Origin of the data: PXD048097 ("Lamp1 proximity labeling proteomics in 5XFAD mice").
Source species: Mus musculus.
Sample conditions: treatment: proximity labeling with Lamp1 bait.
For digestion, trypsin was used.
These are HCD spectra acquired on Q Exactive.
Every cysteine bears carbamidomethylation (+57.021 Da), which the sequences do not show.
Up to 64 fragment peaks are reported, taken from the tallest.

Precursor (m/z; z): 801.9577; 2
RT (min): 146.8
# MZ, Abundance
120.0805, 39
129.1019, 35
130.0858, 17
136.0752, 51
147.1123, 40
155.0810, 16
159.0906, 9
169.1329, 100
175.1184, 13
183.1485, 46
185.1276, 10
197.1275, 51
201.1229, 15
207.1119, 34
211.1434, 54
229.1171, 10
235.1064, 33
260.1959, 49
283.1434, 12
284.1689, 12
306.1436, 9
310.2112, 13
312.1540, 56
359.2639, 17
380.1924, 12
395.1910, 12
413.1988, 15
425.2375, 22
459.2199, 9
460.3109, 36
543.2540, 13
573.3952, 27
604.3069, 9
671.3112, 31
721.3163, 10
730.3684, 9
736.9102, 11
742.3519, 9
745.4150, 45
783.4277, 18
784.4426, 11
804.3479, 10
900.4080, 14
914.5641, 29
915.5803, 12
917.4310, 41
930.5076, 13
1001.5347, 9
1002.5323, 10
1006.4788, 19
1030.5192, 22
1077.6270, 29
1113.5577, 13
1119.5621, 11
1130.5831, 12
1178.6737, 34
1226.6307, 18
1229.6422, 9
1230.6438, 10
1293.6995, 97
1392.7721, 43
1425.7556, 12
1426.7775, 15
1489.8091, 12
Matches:
- IPVDTYNNILTVLK, probability 99%
Modified residues: none
Chemical formula: C74H123N17O22
Calculated monoisotopic mass: 1601.9029 Da
Error: -1.3 ppm
Matched intensity: 67%
Cleavages seen: 12 of 13
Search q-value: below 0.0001
Taxon: Mus musculus
Observed mass: 1601.901 Da
Assignments:
129.1019  y(1)-H2O
130.0858  y(1)-NH3
136.0752  imm. Y
147.1123  y(1)
169.1329  internal-PV-CO
183.1485  a(2)
197.1275  internal-PV
201.1229  internal-TV
211.1434  b(2)
260.1959  y(2)
310.2112  b(3)
312.1540  internal-PVD
359.2639  y(3)
413.1988  internal-PVDT
425.2375  b(4)
460.3109  y(4)
573.3952  y(5)
745.4150  y(13)++
900.4080  b(8)-NH3
914.5641  y(8)
917.4310  b(8)
1030.5192  b(9)
1077.6270  y(9)
1178.6737  y(10)
1226.6307  b(11)-H2O
1293.6995  y(11)
1392.7721  y(12)
1489.8091  y(13)
Likely interfering peptide: AYAPGGPAYQPVVEAFGTDILHK/3 at m/z 801.08, with b(2) 235.1064, y(2) 284.1689, b(3) 306.1436, y(7) 783.4277, y(9) 1001.5347, y(10) 1130.5831, y(11) 1229.6422